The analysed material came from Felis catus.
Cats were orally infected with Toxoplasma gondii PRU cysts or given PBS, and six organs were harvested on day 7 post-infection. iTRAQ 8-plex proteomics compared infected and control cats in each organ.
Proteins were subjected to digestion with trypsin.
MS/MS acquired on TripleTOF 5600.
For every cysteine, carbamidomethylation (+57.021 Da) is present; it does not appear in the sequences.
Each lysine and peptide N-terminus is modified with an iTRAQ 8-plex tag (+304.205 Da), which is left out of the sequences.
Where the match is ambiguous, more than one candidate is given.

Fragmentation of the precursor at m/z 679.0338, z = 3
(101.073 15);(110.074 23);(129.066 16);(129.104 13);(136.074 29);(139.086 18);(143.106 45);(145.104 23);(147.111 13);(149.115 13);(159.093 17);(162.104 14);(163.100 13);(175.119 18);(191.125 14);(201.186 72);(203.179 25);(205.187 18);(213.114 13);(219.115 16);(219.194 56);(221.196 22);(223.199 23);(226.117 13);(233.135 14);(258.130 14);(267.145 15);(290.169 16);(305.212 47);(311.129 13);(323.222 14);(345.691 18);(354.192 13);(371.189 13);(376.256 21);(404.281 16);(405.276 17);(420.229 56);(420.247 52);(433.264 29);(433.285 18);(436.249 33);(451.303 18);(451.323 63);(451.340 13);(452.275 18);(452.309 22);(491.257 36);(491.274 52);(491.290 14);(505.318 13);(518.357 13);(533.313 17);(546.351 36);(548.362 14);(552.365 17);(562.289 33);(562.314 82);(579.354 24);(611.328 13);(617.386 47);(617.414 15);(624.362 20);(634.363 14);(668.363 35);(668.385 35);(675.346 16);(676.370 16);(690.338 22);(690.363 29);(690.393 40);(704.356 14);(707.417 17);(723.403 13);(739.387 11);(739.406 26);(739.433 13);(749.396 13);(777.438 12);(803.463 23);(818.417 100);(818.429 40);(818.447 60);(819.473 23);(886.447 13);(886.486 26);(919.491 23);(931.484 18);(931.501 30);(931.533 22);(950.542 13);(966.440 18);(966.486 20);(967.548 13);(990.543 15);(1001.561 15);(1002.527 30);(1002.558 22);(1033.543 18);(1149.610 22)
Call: DAAQQIAFFAGCK
Confidence: 99%
Chemical formula: C77[13C]14H143N23[15N]2O25S | Theoretical neutral mass: 2034.0818 Da | Order not shown by the fragments: G11-C12
Identified fragments: 451.323 y1 | 668.363 y3 | 739.406 y4 | 886.486 y5 | 1033.543 y6 | 420.247 b1 | 491.274 b2 | 562.314 b3 | 690.363 b4 | 818.429 b5 | 931.501 b6 | 1002.558 b7 | 1149.610 b8 | 305.212 cleaved tag